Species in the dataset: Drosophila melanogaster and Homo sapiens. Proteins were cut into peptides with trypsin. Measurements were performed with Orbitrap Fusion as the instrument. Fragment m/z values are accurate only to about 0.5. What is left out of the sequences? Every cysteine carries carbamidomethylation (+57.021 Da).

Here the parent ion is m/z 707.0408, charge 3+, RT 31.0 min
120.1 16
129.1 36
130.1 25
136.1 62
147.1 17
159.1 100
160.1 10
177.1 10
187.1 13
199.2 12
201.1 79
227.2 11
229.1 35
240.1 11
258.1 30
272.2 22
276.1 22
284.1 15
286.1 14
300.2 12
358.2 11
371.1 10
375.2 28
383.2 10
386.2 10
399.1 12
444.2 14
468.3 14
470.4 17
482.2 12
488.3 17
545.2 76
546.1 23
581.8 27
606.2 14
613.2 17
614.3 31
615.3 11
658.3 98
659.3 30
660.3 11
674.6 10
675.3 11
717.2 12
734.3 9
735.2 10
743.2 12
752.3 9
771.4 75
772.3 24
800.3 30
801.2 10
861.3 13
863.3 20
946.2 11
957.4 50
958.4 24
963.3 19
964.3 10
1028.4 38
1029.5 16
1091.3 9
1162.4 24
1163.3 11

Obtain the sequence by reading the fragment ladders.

Since the precursor at m/z 707.0408 has charge 3+, its neutral mass is 2118.101 Da.

y series, C-terminal residue first, counted from water plus a proton (19.018):
y1 147.1: +128.1 = K/Q
y2 276.1: +129.0 = E
y3 375.2: +99.1 = V
y4 488.3: +113.1 = L/I
y5 545.2: +56.9 = G
y6 658.3: +113.1 = L/I
y7 771.4: +113.1 = L/I
y8 957.4: +186.0 = W
y9 1028.4: +71.0 = A
MH+ minus the last y ion: 1090.7 = a gap of unknown composition

b-ion ladder, read starting at the N-terminus, from a single proton (1.007):
b2 229.1: +228.1 = a gap (could be D + L/I, or E + V, or M + P, or N + N, in either order)
b3 358.2: +129.1 = E
b5 614.3: +256.1 = a gap consistent with K/Q + K/Q
b6 743.2: +128.9 = E
b7 800.3: +57.1 = G
b8 963.3: +163.0 = Y
b9 1091.3: +128.0 = K/Q
b10 1162.4: +71.1 = A

Putting the steps together: [228.1]E[256.1]EGY(K/Q)AWLLGLVE(K/Q). This is not a full sequence. L is written for L/I.

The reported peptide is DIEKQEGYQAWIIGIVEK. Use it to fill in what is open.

DI weighs 228.111, for the gap of 228.1.
KQ weighs 256.154, for the gap of 256.1.
The whole peptide comes to 2118.100 Da, against 2118.101 measured.

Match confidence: very strong, 99%
Peaks accounted for:
  147.1 y1
  276.1 y2
  375.2 y3
  488.3 y4
  545.2 y5
  658.3 y6
  771.4 y7
  386.2 y7++
  957.4 y8
  1028.4 y9
  946.2 y16++
  229.1 b2
  358.2 b3
  614.3 b5
  743.2 b6
  800.3 b7
  963.3 b8
  482.2 b8++
  1091.3 b9
  1162.4 b10
  581.8 b10++
  674.6 b11++
  129.1 y1-H2O
  201.1 a2
  136.1 Y immonium
  159.1 W immonium
  615.3 b5 iso1
  659.3 y6 iso1
  772.3 y7 iso1
  801.2 b7 iso1
  958.4 y8 iso1
  964.3 b8 iso1
  1029.5 y9 iso1
  1163.3 b10 iso1